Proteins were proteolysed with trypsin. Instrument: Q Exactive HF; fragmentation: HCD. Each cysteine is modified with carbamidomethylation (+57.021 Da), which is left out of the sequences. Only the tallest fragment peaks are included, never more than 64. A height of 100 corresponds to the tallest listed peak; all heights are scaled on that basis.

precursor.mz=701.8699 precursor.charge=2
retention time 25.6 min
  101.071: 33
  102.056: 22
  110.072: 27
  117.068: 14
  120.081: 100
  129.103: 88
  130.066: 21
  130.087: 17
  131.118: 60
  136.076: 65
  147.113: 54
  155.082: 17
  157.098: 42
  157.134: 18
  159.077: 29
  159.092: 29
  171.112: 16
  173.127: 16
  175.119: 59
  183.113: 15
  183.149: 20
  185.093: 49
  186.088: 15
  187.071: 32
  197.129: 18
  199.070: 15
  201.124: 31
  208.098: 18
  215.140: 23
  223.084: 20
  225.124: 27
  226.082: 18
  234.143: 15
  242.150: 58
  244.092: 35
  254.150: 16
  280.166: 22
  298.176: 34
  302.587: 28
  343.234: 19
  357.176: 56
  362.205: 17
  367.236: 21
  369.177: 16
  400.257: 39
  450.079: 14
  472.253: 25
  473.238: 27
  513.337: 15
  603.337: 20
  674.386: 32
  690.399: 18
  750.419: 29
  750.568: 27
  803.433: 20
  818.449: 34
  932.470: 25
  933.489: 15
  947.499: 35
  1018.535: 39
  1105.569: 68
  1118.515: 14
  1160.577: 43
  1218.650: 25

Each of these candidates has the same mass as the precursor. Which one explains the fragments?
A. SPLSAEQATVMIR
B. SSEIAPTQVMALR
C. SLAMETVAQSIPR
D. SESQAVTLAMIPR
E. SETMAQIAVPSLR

SPLSAEQATVMIR, candidate A.

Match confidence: 98%
Interpreted peaks: 175.119 = y1, 690.399 = y6, 818.449 = y7, 947.499 = y8, 1018.535 = y9, 1105.569 = y10, 1218.650 = y11, 185.093 = b2, 298.176 = b3, 280.166 = b3-H2O, 157.098 = a2, 101.071 = Imm-Q, 102.056 = Imm-E
Looks chimeric with: LQDLEEALQQSK, 2+, precursor 701.36. Ions: 147.113 = y1, 234.143 = y2, 242.150 = b2, 357.176 = b3, 362.205 = y3, 674.386 = y6, 932.470 = y8, 1160.577 = y10